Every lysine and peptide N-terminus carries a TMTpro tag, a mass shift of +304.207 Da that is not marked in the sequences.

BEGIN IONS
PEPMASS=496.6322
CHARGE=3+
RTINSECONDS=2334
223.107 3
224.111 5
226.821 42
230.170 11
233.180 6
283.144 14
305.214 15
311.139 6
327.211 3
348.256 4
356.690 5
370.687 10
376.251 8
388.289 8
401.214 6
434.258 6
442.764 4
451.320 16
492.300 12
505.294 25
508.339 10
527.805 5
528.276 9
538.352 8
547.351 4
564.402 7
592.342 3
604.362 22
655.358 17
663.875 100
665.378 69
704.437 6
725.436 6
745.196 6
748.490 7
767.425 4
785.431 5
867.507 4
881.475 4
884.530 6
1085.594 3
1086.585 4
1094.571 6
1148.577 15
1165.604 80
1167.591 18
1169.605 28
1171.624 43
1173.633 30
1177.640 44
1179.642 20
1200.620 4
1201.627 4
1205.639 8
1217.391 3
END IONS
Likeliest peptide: EIGYGRGK
Posterior probability: 0.90
Mass error: -0.4 ppm | Share of listed intensity explained: 11% | Backbone bonds with an ion: 5 of 7 | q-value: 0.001 | Observed mass: 1486.875 Da
Fragment ions:
604.362,b3
451.320,y1
305.214,intact tag
508.339,y2
434.258,b1
704.437,y4-NH3
884.530,y5
442.764,y5^2
867.507,y5-NH3
767.425,b4

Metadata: The protease here was trypsin. Acquisition instrument: Orbitrap Fusion Lumos.